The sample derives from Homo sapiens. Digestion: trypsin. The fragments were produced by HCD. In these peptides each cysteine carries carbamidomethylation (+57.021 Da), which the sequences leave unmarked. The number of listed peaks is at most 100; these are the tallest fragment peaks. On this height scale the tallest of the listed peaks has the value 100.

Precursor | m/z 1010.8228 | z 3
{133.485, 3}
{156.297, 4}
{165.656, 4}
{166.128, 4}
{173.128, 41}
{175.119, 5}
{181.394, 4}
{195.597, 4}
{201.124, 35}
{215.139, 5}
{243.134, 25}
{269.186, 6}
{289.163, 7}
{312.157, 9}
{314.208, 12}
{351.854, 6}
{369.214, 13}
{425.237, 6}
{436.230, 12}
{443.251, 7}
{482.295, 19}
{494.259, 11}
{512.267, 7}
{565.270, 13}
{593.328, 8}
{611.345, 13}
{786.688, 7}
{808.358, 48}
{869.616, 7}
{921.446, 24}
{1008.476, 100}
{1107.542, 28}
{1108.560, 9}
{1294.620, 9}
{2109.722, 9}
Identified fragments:
| m/z | ion |
|---|---|
| 173.128 | a2 |
| 175.119 | y1 |
| 201.124 | b2 |
| 215.139 | int. TL |
| 243.134 | int. LE |
| 289.163 | y2 |
| 314.208 | b3 |
| 425.237 | b4-H2O |
| 436.230 | y3 |
| 443.251 | b4 |
| 512.267 | b5-H2O |
| 565.270 | y4 |
| 611.345 | b6-H2O |
| 808.358 | y6 |
| 921.446 | y7 |
| 1008.476 | y8 |
| 1107.542 | y9 |
| 1294.620 | b12 |
Shortlist:
- SILESVTSESNFHNYTLVSLNEEFNR picked at isotope +1 (fairly confident)
Monoisotopic mass: 3028.4414 Da
Bond coverage: 12 of 25
Organism: Homo sapiens
Measured neutral mass: 3029.447 Da (M+1 peak)